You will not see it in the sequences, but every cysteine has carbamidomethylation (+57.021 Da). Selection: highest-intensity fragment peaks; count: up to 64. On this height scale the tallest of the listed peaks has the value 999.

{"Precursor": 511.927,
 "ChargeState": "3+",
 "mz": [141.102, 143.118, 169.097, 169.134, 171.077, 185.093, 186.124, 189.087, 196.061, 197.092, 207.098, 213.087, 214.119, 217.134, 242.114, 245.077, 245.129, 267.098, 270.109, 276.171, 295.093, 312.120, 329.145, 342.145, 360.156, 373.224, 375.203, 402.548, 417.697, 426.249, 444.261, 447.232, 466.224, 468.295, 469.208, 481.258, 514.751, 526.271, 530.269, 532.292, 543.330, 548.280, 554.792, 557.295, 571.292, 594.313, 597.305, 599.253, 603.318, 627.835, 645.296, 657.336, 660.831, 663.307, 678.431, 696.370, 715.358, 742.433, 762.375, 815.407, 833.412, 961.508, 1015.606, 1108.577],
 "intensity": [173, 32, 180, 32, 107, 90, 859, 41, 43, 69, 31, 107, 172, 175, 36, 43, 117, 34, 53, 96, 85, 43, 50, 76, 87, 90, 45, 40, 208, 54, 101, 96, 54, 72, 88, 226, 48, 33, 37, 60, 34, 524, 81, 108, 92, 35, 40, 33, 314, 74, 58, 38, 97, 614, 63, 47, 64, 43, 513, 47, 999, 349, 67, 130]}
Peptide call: NVDPFKAVDTNRAS (firm)
Modifications: none
Share of listed intensity explained: 73%
Backbone bonds with an ion: 9 of 13
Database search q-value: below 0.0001
Species: Mus musculus
Precursor neutral mass: 1532.759 Da
Annotation:
ion	m/z
internal-DP-CO	185.09
a2	186.12
b2-NH3	197.09
internal-DP	213.09
b2	214.12
internal-PF-CO	217.13
internal-PF	245.13
internal-FK	276.17
b3-NH3	312.12
b3	329.15
internal-DPF	360.16
internal-PFK	373.22
y11^3	402.55
internal-PFKA	444.26
y4	447.23
y9^2	481.26
y5-H2O	530.27
internal-PFKAV	543.33
y5	548.28
y10^2	554.79
y11-H2O^2	594.31
y11^2	603.32
y6-H2O	645.30
y12^2	660.83
y6	663.31
y7	762.38
y8-H2O	815.41
y8	833.41
y9	961.51
y10	1108.58

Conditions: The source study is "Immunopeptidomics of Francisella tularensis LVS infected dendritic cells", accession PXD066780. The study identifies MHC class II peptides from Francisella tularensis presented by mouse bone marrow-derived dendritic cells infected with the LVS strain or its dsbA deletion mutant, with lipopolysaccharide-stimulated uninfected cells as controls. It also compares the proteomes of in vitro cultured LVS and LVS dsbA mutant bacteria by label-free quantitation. These peptides were analyzed without prior protease digestion. The spectra were recorded on Q Exactive.